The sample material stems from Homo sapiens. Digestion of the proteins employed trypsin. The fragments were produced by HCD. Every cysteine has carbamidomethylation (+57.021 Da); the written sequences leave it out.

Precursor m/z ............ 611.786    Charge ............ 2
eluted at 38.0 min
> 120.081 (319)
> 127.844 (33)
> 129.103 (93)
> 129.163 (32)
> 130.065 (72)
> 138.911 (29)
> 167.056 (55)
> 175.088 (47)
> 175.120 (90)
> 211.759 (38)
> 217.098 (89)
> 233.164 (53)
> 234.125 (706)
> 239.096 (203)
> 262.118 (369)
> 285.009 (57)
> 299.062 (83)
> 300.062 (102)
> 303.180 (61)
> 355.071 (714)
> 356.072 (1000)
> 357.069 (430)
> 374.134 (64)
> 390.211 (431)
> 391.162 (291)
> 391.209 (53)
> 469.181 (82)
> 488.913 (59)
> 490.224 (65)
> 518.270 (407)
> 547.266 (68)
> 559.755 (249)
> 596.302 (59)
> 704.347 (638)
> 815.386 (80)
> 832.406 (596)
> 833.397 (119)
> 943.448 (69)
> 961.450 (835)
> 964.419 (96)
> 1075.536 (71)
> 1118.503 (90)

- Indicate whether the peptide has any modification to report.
  None.

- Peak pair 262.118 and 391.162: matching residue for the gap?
  The two peaks differ by 129.044; this matches glutamate (E), residue mass 129.043.

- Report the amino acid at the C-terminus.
  R = arginine.

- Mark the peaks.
  120.081 = immonium F; 175.120 = y1+; 234.125 = a2+; 262.118 = b2+; 303.180 = y2+; 374.134 = b3-NH3+; 390.211 = y3+; 391.162 = b3+; 518.270 = y4+; 704.347 = y5+; 815.386 = y6-NH3+; 832.406 = y6+; 943.448 = y7-H2O+; 961.450 = y7+

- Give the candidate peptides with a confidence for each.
  NFEQWQSQR
Certainty: secure

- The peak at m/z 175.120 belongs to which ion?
  What appears at m/z 175.120 is y1+, namely the last residue (R), charge 1+.